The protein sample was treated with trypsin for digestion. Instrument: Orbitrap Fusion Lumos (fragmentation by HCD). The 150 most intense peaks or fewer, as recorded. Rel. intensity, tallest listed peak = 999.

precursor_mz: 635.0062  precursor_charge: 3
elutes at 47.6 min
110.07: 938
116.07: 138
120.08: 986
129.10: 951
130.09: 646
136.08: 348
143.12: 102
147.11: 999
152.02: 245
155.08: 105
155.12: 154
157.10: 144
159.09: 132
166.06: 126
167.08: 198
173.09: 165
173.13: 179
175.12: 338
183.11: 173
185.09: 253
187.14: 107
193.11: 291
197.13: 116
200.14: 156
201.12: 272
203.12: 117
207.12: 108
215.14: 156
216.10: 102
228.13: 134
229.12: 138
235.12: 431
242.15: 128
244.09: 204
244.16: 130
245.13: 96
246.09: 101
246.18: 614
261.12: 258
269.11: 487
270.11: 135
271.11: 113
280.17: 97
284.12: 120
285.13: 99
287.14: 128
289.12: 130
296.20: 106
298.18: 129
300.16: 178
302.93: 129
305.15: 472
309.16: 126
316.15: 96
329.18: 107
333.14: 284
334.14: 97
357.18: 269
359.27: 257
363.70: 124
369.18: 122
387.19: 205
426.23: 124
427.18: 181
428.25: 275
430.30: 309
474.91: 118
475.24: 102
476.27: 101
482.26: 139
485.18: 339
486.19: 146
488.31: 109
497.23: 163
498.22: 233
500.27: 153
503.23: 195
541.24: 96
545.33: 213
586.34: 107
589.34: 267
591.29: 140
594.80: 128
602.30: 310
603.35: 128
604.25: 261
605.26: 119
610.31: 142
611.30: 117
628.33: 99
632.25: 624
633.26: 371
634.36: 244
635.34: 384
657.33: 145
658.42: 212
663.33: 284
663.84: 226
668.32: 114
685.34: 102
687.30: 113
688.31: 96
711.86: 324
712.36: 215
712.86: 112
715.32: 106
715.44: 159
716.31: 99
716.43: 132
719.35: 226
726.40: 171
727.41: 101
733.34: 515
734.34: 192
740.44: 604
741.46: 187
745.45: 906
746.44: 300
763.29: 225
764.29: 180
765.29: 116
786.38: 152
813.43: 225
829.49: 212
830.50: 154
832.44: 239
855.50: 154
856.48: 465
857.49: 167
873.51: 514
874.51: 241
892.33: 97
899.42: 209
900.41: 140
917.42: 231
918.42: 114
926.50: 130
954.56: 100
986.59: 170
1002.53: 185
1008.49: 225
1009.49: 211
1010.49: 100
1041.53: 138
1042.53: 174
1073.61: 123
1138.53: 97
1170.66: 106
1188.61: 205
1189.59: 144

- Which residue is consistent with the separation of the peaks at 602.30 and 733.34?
  gap=131.04; residue=methionine (M); residue mass=131.04

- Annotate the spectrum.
  129.10 = y(1)-H2O, 130.09 = y(1)-NH3, 147.11 = y(1), 246.09 = b(2), 246.18 = y(2), 280.17 = internal PSI-H2O, 298.18 = internal PSI, 300.16 = internal LDA, 316.15 = internal SLD, 359.27 = y(3), 387.19 = internal SLDA, 426.23 = internal PSIQ, 428.25 = y(8)-H2O^2+, 430.30 = y(4), 475.24 = a(4), 503.23 = b(4), 545.33 = y(5), 602.30 = b(5), 715.32 = b(6)-H2O, 716.31 = b(6)-NH3, 733.34 = b(6), 734.34 = b(6) isotope, 745.45 = y(7), 746.44 = y(7) isotope, 855.50 = y(8)-H2O, 856.48 = y(8)-NH3, 857.49 = y(8)-NH3 isotope, 873.51 = y(8), 874.51 = y(8) isotope, 899.42 = b(8)-H2O, 900.41 = b(8)-H2O isotope, 917.42 = b(8), 918.42 = b(8) isotope, 986.59 = y(9), 1073.61 = y(10), 1170.66 = y(11)

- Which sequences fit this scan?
  MNKEVMPSIQSLDALVK
Estimated probability: 99%

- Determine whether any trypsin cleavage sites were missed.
  1 missed, following K3.